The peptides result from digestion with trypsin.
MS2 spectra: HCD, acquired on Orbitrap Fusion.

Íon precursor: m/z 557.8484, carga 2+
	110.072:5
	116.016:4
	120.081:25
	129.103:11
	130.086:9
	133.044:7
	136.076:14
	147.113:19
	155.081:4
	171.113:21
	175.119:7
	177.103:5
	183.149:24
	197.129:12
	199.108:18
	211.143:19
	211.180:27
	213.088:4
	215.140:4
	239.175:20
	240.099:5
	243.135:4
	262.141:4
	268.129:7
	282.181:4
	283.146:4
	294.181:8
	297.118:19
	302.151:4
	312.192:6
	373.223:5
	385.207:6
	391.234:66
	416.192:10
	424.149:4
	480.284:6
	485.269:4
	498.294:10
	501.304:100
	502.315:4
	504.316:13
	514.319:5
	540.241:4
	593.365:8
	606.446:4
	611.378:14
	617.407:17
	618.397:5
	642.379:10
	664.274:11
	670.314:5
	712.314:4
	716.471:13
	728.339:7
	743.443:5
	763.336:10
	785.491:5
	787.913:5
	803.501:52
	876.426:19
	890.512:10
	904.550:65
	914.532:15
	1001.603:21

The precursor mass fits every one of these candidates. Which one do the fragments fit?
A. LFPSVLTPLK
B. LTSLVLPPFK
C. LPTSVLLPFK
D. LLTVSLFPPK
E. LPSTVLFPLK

Best fit: C

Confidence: very high, 99%
Interpreted peaks: 147.113 = y1 | 294.181 = y2 | 391.234 = y3 | 504.316 = y4 | 617.407 = y5 | 716.471 = y6 | 803.501 = y7 | 904.550 = y8 | 1001.603 = y9 | 501.304 = y9^2 | 211.143 = b2 | 312.192 = b3 | 498.294 = b5 | 611.378 = b6 | 129.103 = y1-H2O | 130.086 = y1-NH3 | 373.223 = y3-H2O | 785.491 = y7-H2O | 480.284 = b5-H2O | 593.365 = b6-H2O | 183.149 = a2 | 171.113 = int(PT-CO) | 199.108 = int(PT) | 385.207 = int(PTSV) | 120.081 = imm(F)